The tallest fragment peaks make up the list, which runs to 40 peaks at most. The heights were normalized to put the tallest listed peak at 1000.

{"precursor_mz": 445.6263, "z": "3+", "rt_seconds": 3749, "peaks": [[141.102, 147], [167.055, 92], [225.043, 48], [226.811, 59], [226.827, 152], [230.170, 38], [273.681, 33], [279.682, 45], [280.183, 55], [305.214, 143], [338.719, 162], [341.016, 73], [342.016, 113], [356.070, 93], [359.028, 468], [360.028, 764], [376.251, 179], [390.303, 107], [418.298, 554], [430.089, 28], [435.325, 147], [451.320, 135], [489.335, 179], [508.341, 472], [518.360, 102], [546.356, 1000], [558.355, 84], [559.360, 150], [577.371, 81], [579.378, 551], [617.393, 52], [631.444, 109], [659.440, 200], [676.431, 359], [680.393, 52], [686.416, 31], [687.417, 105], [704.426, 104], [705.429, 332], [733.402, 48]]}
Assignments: 451.320 -> y1, 508.341 -> y2, 579.378 -> y3, 676.431 -> y4, 338.719 -> y4²⁺, 418.298 -> b1, 546.356 -> b2, 659.440 -> b3, 390.303 -> a1, 518.360 -> a2, 631.444 -> a3, 305.214 -> tag ion
Leading candidate: (+304.21)-LQIPAGK(+304.21)
Match confidence: very strong, 99%
Modified residues: a TMTpro tag on the N-terminus and a TMTpro tag on K7
Formula: C49[13C]14H109N11[15N]4O15
Calculated mass: 1333.8579 Da
Precursor error: -0.6 ppm
Explained intensity: 51%
Bonds covered: 6 of 6
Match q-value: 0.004
Protein match: Large ribosomal subunit protein uL11 (rplK, P62432)
Position in protein: 11-17
Taxon: Bdellovibrio bacteriovorus
Order not shown by the fragments: none

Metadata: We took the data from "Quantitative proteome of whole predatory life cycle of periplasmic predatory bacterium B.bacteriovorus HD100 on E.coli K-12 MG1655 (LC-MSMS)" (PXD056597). This sample is of Bdellovibrio bacteriovorus HD100 origin. Experimental condition: strain: HD100 and K-12 MG1655; material: cell pellet; genotype: wild type; medium: Ca/HEPES buffer. The digest was prepared with trypsin. Mass spectrometer used: Orbitrap Fusion Lumos.